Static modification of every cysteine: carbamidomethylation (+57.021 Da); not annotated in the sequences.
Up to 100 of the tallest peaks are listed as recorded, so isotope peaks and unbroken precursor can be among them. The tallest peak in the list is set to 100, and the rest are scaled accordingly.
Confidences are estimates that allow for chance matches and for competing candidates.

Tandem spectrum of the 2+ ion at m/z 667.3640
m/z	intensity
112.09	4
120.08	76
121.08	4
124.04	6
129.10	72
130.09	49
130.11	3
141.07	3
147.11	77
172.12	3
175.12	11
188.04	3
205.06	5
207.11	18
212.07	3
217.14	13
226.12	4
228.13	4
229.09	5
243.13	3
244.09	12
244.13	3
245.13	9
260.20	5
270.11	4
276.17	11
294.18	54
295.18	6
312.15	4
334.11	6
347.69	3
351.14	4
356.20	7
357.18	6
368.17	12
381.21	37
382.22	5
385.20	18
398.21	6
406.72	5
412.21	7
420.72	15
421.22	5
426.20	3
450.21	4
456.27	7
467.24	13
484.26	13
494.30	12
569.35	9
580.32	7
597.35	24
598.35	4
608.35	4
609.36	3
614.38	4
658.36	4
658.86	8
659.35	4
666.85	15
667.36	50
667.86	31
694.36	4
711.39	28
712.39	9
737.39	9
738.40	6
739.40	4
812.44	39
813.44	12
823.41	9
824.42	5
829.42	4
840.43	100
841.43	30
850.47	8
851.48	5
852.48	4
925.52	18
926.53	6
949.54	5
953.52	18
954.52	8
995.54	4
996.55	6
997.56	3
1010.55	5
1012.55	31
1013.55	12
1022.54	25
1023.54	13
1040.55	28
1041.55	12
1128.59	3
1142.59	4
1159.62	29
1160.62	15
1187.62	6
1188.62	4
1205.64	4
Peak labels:
y1 +K: 147.11
y2 +F: 294.18
y3 +S: 381.21
y4 +L: 494.30
y6 +NE: 737.39
y7 +I: 850.47
y8 +V: 949.54
b2 +NN: 229.09
b3 +R: 385.20
b4 +V: 484.26
b5 +I: 597.35
b6 +N: 711.39
b6^2: 356.20
b7 +E: 840.43
b7^2: 420.72
b8 +L: 953.52
b9 +S: 1040.55
b10 +F: 1187.62
y1-H2O: 129.10
y1-NH3: 130.09
y2-H2O: 276.17
b2-NH3: 212.07
b3-NH3: 368.17
b4-NH3: 467.24
b5-NH3: 580.32
b6-NH3: 694.36
b6-NH3^2: 347.69
b7-NH3: 823.41
b7-NH3^2: 412.21
b9-H2O: 1022.54
a4: 456.27
a5: 569.35
a7: 812.44
a8: 925.52
a9: 1012.55
a10: 1159.62
parent-H2O^2: 658.36
parent-NH3^2: 658.86
parent^2: 667.36
int. IN: 228.13
int. EL: 243.13
int. NE: 244.09
int. INE: 357.18
immonium R-NH3: 112.09
immonium F: 120.08
immonium F isotope: 121.08
y1-H2O isotope: 130.11
y2 isotope: 295.18
y3 isotope: 382.22
b7^2 isotope: 421.22
b5 isotope: 598.35
parent^2 isotope: 667.86
b6 isotope: 712.39
y6 isotope: 738.40
y6 2nd isotope: 739.40
a7 isotope: 813.44
b7-NH3 isotope: 824.42
b7 isotope: 841.43
y7 isotope: 851.48
y7 2nd isotope: 852.48
a8 isotope: 926.53
b8 isotope: 954.52
a9 isotope: 1013.55
b9-H2O isotope: 1023.54
b9 isotope: 1041.55
a10 isotope: 1160.62
Leading candidate: NNRVINELSFK (confidence 99%)
PTMs: none
Chemical formula: C58H96N18O18
Calculated monoisotopic mass: 1332.7150 Da
Precursor mass error: -1.2 ppm
Intensity explained: 86%
Bonds covered: 9 of 10
Neutral mass: 1332.713 Da

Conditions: Recorded for this sample: run type: standard. Fragmentation | HCD. Sample: chemically synthesised peptides.